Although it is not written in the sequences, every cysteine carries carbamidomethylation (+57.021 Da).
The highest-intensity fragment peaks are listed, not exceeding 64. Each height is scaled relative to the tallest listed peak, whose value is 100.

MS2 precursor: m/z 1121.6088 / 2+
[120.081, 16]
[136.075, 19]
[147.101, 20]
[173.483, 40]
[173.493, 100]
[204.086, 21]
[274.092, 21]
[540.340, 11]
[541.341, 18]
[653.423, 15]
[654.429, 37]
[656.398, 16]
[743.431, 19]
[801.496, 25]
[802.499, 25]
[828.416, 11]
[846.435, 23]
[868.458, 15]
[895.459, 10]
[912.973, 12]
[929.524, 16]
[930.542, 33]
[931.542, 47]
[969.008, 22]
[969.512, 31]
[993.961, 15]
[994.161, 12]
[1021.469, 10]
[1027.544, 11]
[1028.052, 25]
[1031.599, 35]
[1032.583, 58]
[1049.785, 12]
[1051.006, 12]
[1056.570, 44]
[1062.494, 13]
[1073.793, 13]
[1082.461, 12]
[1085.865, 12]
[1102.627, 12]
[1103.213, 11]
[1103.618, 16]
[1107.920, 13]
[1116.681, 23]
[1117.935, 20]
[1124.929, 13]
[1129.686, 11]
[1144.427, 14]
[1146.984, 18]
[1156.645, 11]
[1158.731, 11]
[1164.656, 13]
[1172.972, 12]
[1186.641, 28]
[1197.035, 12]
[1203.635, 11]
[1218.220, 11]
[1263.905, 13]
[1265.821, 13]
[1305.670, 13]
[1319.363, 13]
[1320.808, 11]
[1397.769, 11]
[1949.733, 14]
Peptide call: SIDNGIFVQLVQANSPASLVGL - 60%
Neutral mass: 2241.203 Da
Marked peaks:
- 120.081: immonium F
- 656.398: y7
- 743.431: y8
- 846.435: b8
- 1056.570: y11
- 1186.641: b11

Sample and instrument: Organism(s): Homo sapiens. Recorded for this sample: strain: SH-SY5Y; material: conditioned culture medium (secretome); genotype: wild type; medium: serum-free RPMI. enzyme=trypsin. Which instrument and fragmentation? Orbitrap Fusion and HCD.